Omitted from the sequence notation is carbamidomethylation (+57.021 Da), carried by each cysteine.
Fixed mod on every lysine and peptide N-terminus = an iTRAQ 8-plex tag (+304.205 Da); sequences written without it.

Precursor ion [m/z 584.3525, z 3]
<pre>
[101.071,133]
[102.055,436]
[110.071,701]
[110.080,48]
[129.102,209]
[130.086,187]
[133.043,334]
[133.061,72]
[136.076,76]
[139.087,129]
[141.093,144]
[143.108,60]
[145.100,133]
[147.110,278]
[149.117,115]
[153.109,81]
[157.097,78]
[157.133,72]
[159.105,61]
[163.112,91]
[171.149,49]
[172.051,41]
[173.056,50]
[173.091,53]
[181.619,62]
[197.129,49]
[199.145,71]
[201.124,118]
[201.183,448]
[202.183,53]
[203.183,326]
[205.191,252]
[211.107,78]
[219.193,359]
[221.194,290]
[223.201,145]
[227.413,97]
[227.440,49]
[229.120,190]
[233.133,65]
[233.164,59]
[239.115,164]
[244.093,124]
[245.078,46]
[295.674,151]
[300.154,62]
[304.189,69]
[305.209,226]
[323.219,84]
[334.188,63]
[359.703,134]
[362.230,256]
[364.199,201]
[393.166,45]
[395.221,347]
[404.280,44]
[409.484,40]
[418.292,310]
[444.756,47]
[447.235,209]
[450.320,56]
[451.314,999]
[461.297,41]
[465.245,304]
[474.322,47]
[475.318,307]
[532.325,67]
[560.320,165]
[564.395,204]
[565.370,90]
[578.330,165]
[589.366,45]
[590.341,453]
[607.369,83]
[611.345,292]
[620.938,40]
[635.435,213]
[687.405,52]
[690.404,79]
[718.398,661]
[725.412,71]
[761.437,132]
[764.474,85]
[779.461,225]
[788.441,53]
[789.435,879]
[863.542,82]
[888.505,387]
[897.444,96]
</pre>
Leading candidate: GIDQAVVEALK
Est. probability: 0.99
Modified residues: only the fixed ones
Molecular formula: C64[13C]14H135N19[15N]2O23
Precursor error: -5.3 ppm
Share of listed intensity explained: 36%
Cleavages seen: 10 of 10
Observed mass: 1750.036 Da
Order not fixed by the main ion series: none
Peak annotations:
y(1)	451.314
b(5)	789.435
b(4)	718.398
b(3)	590.341
Imm-E	102.055
b(6)	888.505
b(2)	475.318
b(1)	362.230
cleaved tag	305.209
y(3)	635.435
y(2)	564.395
Imm-Q	101.071
a(5)	761.437
y(4)	764.474
y(5)	863.542
a(4)	690.404
VEA internal	300.154

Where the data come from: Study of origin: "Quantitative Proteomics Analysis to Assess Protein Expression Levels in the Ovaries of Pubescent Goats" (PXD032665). Species of origin: Capra hircus. Recorded for this sample: strain: Anhui white goat; material: ovary; itraq mix: prepubertal and pubertal ovaries. Peptides were generated by digestion with trypsin. Recorded on Q Exactive HF.